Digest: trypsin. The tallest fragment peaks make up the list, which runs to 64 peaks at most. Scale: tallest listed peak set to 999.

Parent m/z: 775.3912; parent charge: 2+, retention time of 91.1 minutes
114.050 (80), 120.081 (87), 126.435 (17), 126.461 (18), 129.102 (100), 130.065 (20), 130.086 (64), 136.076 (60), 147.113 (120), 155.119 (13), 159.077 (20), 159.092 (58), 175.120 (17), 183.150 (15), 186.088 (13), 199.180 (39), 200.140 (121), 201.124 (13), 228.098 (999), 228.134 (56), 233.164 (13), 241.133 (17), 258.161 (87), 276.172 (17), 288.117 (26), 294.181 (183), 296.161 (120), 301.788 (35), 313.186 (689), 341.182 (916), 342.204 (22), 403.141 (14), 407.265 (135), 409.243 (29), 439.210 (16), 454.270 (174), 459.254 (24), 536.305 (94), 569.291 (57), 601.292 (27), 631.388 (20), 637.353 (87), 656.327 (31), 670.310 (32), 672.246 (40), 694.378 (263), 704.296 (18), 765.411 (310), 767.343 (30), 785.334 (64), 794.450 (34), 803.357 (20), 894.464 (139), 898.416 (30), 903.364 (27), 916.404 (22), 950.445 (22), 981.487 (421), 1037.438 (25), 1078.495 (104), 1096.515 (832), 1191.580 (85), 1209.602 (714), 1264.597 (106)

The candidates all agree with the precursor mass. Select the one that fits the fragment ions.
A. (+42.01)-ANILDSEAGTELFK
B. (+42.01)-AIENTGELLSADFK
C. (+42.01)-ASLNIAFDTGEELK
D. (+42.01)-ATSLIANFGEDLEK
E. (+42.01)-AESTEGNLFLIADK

Option A.

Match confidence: almost certain, 99%
Fragment ions:
| m/z | ion |
|---|---|
| 120.081 | immonium F |
| 129.102 | y1-H2O |
| 130.086 | y1-NH3 |
| 147.113 | y1 |
| 159.077 | int. GT |
| 200.140 | int. NI-CO |
| 228.098 | b2 |
| 228.134 | int. NI |
| 276.172 | y2-H2O |
| 288.117 | int. SEA |
| 294.181 | y2 |
| 313.186 | a3 |
| 341.182 | b3 |
| 342.204 | int. ILD |
| 407.265 | y3 |
| 454.270 | b4 |
| 536.305 | y4 |
| 569.291 | b5 |
| 637.353 | y5 |
| 656.327 | b6 |
| 694.378 | y6 |
| 765.411 | y7 |
| 894.464 | y8 |
| 981.487 | y9 |
| 1078.495 | y10-H2O |
| 1096.515 | y10 |
| 1191.580 | y11-H2O |
| 1209.602 | y11 |